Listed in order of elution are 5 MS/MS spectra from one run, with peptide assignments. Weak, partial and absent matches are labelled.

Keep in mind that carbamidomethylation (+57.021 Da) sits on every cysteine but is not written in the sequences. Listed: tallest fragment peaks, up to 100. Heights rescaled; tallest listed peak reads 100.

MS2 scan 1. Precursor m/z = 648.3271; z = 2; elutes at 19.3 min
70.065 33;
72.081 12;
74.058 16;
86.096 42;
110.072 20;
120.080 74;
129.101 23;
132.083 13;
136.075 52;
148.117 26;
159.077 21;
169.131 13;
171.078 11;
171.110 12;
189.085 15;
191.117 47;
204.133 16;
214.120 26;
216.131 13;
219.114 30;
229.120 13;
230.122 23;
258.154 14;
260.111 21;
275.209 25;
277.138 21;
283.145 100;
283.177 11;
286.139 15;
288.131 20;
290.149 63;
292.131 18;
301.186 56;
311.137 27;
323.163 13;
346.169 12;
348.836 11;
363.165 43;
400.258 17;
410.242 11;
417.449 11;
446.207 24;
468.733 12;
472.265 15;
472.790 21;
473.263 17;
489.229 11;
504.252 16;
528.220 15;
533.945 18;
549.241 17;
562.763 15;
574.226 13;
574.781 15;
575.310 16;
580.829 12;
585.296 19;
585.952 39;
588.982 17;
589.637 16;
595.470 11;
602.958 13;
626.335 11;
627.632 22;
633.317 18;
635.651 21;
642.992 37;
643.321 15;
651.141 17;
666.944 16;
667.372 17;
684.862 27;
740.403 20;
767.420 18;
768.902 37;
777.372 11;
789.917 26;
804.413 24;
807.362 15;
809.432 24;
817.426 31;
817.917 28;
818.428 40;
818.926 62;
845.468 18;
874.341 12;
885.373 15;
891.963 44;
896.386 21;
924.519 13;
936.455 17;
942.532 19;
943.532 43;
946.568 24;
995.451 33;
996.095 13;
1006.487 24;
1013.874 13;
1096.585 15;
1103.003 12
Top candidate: FAAAMGVPEVPGK plus a sodium ion in place of a proton (+21.982 Da), site not determined (90%)
Assignments: y2 204.133 | y3 301.186 | y4 400.258 | y8 804.413 | y10 1006.487 | y12++ 574.781 | b2 219.114 | b3 290.149 | b6 549.241 | b9 896.386 | b10 995.451 | y1-H2O 129.101 | a2 191.117 | immonium P 70.065 | immonium V 72.081 | immonium F 120.080

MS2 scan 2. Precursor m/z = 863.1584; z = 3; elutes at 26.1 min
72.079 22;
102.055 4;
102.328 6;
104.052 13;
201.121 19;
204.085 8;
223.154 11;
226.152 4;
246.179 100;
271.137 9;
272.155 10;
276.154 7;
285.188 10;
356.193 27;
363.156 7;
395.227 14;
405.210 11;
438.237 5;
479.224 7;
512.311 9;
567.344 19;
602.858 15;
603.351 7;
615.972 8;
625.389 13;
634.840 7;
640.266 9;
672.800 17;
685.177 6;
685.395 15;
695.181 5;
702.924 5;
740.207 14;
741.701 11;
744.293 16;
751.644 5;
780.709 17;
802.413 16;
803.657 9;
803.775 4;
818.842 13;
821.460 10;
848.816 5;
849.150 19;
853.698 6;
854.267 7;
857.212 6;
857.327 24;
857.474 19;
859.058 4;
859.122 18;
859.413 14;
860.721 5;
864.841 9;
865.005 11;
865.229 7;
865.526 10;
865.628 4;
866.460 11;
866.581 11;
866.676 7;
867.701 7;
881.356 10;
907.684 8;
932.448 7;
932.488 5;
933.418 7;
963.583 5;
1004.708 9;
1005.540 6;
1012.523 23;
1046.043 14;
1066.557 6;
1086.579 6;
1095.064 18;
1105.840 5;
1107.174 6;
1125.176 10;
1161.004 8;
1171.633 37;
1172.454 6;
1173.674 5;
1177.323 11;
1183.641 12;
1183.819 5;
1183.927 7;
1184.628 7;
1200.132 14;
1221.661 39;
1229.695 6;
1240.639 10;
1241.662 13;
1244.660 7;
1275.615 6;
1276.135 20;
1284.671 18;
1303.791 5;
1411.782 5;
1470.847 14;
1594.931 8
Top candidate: GVAGALRPLVQAAVTPAPEPPVLDVK + a sodium ion in place of a proton (+21.982 Da) (site open) (40%)
Assignments: y2 246.179 | y7++ 395.227 | y10 1086.579 | y11 1183.641 | y12 1284.671 | b5 356.193 | b7 625.389 | b12++ 567.344 | b13++ 602.858 | b14 1303.791 | b15++ 702.924 | b24++ 1171.633 | p-NH3+++ 857.474 | immonium V 72.079 | immonium E 102.055

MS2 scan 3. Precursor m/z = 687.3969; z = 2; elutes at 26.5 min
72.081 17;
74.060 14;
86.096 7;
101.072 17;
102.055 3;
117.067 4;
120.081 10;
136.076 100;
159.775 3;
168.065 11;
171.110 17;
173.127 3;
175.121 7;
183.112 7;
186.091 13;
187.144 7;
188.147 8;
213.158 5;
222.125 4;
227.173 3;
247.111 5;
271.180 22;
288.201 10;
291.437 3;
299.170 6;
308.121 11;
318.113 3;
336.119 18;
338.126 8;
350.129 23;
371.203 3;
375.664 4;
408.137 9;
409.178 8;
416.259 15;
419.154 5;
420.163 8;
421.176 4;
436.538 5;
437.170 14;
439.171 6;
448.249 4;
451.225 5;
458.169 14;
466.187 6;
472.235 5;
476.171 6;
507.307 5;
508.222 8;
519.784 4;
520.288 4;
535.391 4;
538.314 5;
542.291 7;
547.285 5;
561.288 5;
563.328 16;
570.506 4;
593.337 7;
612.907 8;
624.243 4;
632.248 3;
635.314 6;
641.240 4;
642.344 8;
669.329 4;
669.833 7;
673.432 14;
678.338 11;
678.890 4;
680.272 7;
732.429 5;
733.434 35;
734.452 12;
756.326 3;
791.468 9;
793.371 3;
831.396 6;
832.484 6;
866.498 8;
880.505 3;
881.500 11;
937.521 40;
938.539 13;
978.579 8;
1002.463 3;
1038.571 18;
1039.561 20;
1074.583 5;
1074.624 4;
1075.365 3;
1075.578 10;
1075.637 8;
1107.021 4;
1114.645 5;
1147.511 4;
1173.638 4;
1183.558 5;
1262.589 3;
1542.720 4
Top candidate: no reliable match

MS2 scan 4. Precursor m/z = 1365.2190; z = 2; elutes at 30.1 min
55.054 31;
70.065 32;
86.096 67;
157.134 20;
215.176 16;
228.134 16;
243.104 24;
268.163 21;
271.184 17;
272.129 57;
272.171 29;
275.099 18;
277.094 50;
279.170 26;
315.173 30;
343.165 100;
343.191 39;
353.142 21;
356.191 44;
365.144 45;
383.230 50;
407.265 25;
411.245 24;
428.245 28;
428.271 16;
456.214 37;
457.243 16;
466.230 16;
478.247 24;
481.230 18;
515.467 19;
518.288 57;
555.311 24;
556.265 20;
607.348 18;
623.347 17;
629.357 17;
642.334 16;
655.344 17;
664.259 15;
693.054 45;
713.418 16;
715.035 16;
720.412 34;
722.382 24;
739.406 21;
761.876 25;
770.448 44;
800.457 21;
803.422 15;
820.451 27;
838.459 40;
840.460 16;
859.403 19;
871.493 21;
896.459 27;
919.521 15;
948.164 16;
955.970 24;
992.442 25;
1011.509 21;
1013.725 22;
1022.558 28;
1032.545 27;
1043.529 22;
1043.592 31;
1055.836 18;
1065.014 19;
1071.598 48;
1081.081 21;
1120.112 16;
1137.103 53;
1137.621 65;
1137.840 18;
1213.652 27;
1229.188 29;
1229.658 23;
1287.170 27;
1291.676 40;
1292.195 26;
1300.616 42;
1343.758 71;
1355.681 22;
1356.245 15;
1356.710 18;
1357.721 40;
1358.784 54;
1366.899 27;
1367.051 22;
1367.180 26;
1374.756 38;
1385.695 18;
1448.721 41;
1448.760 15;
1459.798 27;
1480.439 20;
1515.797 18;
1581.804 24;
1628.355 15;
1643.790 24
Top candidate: VGDAIPSVVVFEGDPANKVNLAELFK picked at isotope +1 (45%)
Assignments: y3 407.265 | y5 607.348 | y12 1343.758 | y14 1515.797 | y16++ 896.459 | y21++ 1137.103 | y23++ 1229.188 | b3 272.129 | b4 343.165 | b8 739.406 | b9 838.459 | b12 1213.652 | b14 1385.695 | b25++ 1291.676 | y4-H2O 518.288 | b9-H2O 820.451 | b10-H2O 919.521 | p-NH3++ 1356.245 | int(PSVV) 383.230 | immonium P 70.065 | immonium L/I 86.096

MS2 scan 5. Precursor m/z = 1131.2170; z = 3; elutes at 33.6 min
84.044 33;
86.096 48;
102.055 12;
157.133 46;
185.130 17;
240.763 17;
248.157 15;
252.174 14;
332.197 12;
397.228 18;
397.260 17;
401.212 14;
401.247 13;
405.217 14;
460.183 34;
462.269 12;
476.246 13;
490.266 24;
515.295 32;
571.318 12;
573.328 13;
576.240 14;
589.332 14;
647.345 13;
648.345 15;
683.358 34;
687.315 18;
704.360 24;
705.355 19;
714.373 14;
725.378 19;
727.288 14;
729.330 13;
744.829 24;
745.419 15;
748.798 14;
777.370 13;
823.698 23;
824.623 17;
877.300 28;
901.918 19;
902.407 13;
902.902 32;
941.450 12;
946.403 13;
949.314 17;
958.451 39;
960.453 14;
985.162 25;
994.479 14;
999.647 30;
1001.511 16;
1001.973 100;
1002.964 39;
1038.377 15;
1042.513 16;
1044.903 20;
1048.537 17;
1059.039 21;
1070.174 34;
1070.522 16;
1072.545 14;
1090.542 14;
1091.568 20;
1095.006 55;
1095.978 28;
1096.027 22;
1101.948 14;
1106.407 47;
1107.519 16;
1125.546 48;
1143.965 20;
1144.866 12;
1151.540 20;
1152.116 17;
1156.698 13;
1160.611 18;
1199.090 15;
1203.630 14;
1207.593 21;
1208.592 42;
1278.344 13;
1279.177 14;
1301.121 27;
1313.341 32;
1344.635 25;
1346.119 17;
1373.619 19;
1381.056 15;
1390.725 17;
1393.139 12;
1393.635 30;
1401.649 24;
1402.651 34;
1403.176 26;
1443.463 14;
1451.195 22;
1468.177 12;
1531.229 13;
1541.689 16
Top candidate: ALFGTVDSWLIWSLTGGVN(deam)GGVHCTDVTNASR (90%)
Backbone bonds with an ion: 14 of 31
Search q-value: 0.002
Assignments: y6 647.345 | y13 1373.619 | y13++ 687.315 | y14++ 744.829 | y18++ 901.918 | y19++ 958.451 | y20++ 1001.973 | y21++ 1095.006 | y22++ 1151.540 | y24++ 1301.121 | y25++ 1344.635 | b2 185.130 | b3 332.197 | b5 490.266 | b6 589.332 | b7 704.360 | b10 1090.542 | b11 1203.630 | y23-H2O++ 1199.090 | y26-H2O++ 1393.139 | y26-NH3++ 1393.635 | b6-H2O 571.318 | b10-H2O 1072.545 | a2 157.133 | a5 462.269 | p-NH3+++ 1125.546 | immonium L/I 86.096

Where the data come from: The analysed material came from Equus caballus. Sample details: material: spermatozoa; method: reversed-phase UHPLC, positive ESI, Q-TOF, auto MS/MS, label-free. Proteins were cut into peptides with trypsin. Fragmented using CID.